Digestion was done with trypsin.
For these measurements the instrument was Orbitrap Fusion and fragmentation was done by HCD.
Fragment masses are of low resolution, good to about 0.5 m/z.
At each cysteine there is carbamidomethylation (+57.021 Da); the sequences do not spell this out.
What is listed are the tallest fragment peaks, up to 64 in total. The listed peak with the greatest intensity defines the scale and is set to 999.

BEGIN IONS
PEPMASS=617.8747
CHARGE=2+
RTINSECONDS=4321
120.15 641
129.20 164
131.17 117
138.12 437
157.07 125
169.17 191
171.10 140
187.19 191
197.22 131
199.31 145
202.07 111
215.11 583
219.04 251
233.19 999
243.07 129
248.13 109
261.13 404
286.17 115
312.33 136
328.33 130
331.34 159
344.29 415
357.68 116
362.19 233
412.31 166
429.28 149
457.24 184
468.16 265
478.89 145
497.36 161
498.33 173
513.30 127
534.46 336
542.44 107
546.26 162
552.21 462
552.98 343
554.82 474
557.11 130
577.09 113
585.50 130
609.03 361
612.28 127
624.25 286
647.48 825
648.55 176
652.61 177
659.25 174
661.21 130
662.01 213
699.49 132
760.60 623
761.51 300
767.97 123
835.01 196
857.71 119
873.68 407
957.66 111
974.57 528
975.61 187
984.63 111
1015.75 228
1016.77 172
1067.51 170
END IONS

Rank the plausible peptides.
IFTLITNTLAK
Confidence: almost certain
Other possibilities: -

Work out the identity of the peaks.
y(3) (331.34), y(5) (546.26), y(6) (647.48), y(7) (760.60), y(8) (873.68), y(9) (974.57), b(2) (261.13), b(3) (362.19), y(1)-H2O (129.20), y(9)-NH3 (957.66), b(2)-H2O (243.07), b(3)-H2O (344.29), b(4)-H2O (457.24), a(2) (233.19), precursor-H2O 2+ (609.03), imm F (120.15), y(6) 13C (648.55), y(7) 13C (761.51), y(9) 13C (975.61)

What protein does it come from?
M3 family oligoendopeptidase (KEC54_15475, A0AAX3W9E2), residues 255 to 265 (other genes whose proteins hold it: 2).

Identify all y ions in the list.
y3, y5, y6, y7, y8 and y9.

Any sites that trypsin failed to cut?
None.

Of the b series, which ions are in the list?
b2 and b3.